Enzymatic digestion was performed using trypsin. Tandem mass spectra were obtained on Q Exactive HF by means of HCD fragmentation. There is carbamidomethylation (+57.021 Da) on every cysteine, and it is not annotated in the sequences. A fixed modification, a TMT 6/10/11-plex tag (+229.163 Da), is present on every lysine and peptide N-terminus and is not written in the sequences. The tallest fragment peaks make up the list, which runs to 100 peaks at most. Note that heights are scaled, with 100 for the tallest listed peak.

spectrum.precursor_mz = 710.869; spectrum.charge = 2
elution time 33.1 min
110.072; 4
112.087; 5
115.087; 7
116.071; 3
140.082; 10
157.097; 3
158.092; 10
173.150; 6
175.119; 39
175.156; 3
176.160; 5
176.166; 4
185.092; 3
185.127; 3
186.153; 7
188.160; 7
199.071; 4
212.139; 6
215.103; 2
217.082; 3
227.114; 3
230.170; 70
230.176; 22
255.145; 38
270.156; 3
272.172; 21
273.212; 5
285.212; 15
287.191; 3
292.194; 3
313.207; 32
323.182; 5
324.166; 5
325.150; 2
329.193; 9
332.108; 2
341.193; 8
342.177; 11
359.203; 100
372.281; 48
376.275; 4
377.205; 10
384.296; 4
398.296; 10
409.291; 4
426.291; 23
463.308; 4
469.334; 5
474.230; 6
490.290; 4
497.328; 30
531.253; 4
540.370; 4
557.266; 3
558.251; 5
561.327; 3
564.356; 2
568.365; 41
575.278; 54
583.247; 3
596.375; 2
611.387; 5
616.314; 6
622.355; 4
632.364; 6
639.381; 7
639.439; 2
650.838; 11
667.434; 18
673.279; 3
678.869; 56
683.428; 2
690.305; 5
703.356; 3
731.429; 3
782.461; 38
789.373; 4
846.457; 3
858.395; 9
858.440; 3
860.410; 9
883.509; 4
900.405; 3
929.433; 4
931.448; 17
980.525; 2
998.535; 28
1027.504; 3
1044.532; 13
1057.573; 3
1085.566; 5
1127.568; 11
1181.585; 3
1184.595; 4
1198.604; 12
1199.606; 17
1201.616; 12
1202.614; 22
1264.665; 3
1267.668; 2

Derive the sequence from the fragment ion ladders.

The precursor ion at m/z 710.869 carries charge 2+, so its neutral mass is 1419.723 Da.

With water plus a proton (19.018) as the starting point, the y ladder from the C-terminus reads:
y1 175.119: +156.101 = R
y2 272.172: +97.053 = P
y3 359.203: +87.031 = S
y4 474.230: +115.027 = D
y5 575.278: +101.048 = T
y6 690.305: +115.027 = D
y7 789.373: +99.068 = V
y8 860.410: +71.037 = A
y9 931.448: +71.038 = A
y10 1044.532: +113.084 = L/I
Beyond the last y ion, up to the whole peptide (MH+): 376.20 = M(+15.99) with the terminal +229.16

In the b series, reading runs from the N-terminus and begins at a proton (1.007):
b1 377.205: +376.198 = M(+15.99) with the terminal +229.16
b2 490.290: +113.085 = L/I
b3 561.327: +71.037 = A
b4 632.364: +71.037 = A
b5 731.429: +99.065 = V
b6 846.457: +115.028 = D

M[+15.9949]IAAVDTDSPR, calculated mass 1419.723 Da, is the peptide that was matched. The masses do not tell L from I, so that choice is not read from the ladders.

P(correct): 0.99
Annotated peaks:
175.119: y1
272.172: y2
359.203: y3
474.230: y4
575.278: y5
690.305: y6
789.373: y7
860.410: y8
931.448: y9
1044.532: y10
377.205: b1
490.290: b2
561.327: b3
632.364: b4
731.429: b5
846.457: b6
158.092: y1-NH3
255.145: y2-NH3
341.193: y3-H2O
342.177: y3-NH3
557.266: y5-H2O
558.251: y5-NH3
673.279: y6-NH3
1027.504: y10-NH3
426.291: b2-CH4SO
497.328: b3-CH4SO
568.365: b4-CH4SO
667.434: b5-CH4SO
782.461: b6-CH4SO
883.509: b7-CH4SO
998.535: b8-CH4SO
1085.566: b9-CH4SO
678.869: prec-CH4SO 2+
332.108: internal DTD
112.087: Imm-R-NH3
230.170: tag ion